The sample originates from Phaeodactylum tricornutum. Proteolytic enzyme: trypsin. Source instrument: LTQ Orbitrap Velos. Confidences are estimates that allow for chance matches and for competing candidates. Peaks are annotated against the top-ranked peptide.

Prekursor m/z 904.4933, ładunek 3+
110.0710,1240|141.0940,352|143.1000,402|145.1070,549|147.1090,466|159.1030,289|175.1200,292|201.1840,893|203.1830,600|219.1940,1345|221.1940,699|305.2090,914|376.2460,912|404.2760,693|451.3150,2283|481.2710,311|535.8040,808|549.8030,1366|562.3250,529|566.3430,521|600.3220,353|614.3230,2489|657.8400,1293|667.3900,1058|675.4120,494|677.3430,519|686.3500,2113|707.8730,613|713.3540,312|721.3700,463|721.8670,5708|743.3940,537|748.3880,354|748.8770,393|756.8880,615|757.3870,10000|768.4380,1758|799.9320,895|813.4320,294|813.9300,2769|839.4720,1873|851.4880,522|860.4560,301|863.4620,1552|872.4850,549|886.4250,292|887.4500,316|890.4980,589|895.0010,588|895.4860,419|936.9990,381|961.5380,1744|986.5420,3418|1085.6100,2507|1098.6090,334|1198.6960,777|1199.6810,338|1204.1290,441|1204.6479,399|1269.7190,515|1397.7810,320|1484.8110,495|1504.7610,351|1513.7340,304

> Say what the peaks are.
110.0710: immonium H, 305.2090: tag ion, 376.2460: b1, 451.3150: y1, 549.8030: b7++, 562.3250: b2, 566.3430: y2, 614.3230: b8++, 657.8400: b9++, 667.3900: y3, 675.4120: b3, 677.3430: b10-H2O++, 686.3500: b10++, 713.3540: b11-NH3++, 721.8670: b11++, 748.3880: b12-H2O++, 748.8770: b12-NH3++, 757.3870: b12++, 768.4380: y4, 813.9300: b13++, 839.4720: y5, 863.4620: b14++, 872.4850: b5-H2O, 890.4980: b5, 936.9990: b15++, 961.5380: b6, 986.5420: y6, 1085.6100: y7, 1098.6090: b7, 1198.6960: y8, 1269.7190: y9, 1397.7810: y11, 1484.8110: y12

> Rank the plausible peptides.
(+304.21)-AWITNAHESGAAIVFATTDK(+304.21)
How sure: 0.99

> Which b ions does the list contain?
b1, b2, b3, b5, b6, b7, b8, b9, b10, b11, b12, b13, b14 and b15.

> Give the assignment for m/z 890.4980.
The ion b5 gives the peak at m/z 890.4980; it corresponds to the first 5 residues (AWITN), charge 1+.

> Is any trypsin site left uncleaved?
None.

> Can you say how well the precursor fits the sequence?
Taking 904.4919 as the calculated m/z, the error equals +1.5 ppm.